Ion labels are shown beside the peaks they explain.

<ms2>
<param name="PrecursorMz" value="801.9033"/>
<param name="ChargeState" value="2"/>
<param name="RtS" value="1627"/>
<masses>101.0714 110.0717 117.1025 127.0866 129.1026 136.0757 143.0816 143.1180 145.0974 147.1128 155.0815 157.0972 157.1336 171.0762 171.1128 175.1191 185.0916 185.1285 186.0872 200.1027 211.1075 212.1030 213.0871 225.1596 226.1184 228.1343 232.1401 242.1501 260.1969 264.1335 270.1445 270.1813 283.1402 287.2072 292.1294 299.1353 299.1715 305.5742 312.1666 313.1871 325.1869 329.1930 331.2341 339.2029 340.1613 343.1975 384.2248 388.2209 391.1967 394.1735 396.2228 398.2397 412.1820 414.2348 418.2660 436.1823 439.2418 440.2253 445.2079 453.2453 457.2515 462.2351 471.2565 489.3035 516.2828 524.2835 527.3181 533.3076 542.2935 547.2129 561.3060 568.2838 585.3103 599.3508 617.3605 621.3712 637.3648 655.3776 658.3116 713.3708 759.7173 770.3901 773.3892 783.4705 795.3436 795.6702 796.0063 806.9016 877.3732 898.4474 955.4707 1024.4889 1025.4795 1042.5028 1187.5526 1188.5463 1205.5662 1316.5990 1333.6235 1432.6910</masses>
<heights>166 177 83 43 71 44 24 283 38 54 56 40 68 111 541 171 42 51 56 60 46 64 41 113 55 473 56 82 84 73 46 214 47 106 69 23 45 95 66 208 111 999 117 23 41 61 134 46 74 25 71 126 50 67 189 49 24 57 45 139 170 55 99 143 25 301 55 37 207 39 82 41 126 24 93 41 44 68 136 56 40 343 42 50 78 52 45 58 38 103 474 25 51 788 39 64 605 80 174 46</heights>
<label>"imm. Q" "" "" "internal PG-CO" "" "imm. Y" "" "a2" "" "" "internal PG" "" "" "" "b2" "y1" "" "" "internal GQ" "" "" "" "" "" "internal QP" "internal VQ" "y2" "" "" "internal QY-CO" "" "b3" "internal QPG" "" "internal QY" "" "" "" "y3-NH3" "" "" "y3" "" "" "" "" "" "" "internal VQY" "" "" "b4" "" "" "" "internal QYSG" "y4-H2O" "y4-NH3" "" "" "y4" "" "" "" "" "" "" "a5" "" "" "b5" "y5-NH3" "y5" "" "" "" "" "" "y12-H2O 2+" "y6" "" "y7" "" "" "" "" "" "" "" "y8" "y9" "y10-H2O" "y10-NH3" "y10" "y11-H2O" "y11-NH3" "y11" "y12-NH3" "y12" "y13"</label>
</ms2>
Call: AVVQYSGQGQQQPGR (confidence 99%)
Molecular formula: C67H107N23O23
Error: +0.6 ppm
Share of listed intensity explained: 62%
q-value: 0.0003
Species: Mus musculus
Termini: one end was not made by the enzyme
Stretches of unproven order: A1-V2

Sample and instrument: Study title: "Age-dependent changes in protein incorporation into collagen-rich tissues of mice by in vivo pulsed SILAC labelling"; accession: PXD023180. Sample origin: Mus musculus. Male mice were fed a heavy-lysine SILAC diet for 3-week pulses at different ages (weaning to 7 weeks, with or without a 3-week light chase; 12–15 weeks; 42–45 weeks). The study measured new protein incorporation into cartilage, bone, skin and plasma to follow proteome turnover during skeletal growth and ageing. Experimental condition: treatment: pulsed SILAC heavy lysine diet. Enzyme: trypsin. Fragmentation used: HCD.